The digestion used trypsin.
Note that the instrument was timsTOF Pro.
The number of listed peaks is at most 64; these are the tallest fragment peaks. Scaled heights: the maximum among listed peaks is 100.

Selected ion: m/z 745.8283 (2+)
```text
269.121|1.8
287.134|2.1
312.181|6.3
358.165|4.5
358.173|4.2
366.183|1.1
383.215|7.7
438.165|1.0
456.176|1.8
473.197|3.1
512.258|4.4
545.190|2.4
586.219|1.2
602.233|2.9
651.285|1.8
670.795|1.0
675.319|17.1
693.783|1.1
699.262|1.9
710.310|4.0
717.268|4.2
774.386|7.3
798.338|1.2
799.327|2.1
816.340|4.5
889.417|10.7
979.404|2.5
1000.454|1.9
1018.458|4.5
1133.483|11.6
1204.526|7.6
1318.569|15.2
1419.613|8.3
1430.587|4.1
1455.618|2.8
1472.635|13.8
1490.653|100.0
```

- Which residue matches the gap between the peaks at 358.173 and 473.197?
  The gap comes to 115.024. The residue that fits is aspartate (D), residue mass 115.027.

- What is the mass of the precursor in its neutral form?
  First m/z − 1.00728, then × 2: 1489.642 Da.

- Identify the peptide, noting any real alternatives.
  {"ATNADEDVYEAHR": "99%"}

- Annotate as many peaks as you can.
  312.181 y2
383.215 y3
512.258 y4
675.319 y5
774.386 y6
889.417 y7
1018.458 y8
1133.483 y9
1204.526 y10
1318.569 y11
1419.613 y12
710.310 y12^2
287.134 b3
358.173 b4
473.197 b5
602.233 b6
717.268 b7
816.340 b8
979.404 b9
366.183 y3-NH3
1000.454 y8-H2O
269.121 b3-H2O
456.176 b5-NH3
699.262 b7-H2O
798.338 b8-H2O
1490.653 prec